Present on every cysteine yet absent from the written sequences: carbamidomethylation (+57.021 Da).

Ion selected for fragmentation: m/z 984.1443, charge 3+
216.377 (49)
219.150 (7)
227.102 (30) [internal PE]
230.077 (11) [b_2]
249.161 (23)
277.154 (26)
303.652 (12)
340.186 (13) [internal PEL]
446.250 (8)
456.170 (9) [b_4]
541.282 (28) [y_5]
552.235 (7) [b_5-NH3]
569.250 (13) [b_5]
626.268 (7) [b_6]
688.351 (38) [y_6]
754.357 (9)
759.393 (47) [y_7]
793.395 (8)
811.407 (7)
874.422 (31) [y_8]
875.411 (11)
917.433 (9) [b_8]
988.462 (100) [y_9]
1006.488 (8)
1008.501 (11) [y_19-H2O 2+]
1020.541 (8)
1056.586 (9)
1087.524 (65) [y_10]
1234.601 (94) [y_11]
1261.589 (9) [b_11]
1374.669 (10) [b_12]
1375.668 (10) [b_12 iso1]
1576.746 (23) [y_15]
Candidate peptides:
- NDPELGKYWASLGDGIFVNDAFGTAHR [0.99]
Mods: none; Molecular formula: C133H192N36O41; Precursor error: +2.2 ppm; Backbone bonds with an ion: 14 of 26; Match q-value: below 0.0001

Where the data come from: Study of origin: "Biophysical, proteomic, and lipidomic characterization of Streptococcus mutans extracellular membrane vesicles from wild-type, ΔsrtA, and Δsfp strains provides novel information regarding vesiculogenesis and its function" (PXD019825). The origin of the sample is Streptococcus mutans serotype C. Digested with trypsin. Run on Q Exactive HF.